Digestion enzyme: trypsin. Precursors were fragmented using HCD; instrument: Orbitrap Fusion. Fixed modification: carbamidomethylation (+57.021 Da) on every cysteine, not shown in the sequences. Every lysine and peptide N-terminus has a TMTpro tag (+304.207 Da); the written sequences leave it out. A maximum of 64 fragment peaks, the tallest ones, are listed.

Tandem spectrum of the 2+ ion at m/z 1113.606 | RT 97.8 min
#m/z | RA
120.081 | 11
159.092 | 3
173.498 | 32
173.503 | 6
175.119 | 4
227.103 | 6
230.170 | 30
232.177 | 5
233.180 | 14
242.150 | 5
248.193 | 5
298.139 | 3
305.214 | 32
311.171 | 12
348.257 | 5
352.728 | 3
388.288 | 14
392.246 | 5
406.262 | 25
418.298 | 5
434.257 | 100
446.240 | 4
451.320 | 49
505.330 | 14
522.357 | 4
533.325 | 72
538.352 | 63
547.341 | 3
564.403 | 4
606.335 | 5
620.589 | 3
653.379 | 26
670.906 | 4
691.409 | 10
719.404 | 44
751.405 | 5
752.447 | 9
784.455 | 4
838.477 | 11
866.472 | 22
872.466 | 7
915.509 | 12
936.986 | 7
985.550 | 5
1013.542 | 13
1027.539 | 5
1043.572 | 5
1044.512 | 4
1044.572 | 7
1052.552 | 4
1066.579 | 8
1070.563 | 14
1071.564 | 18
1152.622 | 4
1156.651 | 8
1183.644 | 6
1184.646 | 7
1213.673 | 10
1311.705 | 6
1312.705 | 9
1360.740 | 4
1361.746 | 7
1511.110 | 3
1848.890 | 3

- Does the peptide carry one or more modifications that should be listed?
  No.

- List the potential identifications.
  EVWFFGLQYVDSK [99%]

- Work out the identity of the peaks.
  y1 451.320; y2 538.352; y3 653.379; y4 752.447; y5 915.509; y6 1043.572; y7 1156.651; y8 1213.673; y9 1360.740; b1 434.257; b2 533.325; b3 719.404; b4 866.472; b5 1013.542; b6 1070.563; b7 1183.644; b8 1311.705; b6-H2O 1052.552; a1 406.262; a2 505.330; a3 691.409; a4 838.477; a5 985.550; LQ internal 242.150; FGLQ internal 446.240; Imm-F 120.081; Imm-W 159.092; cleaved tag 305.214; b6 iso1 1071.564; b7 iso1 1184.646; y9 iso1 1361.746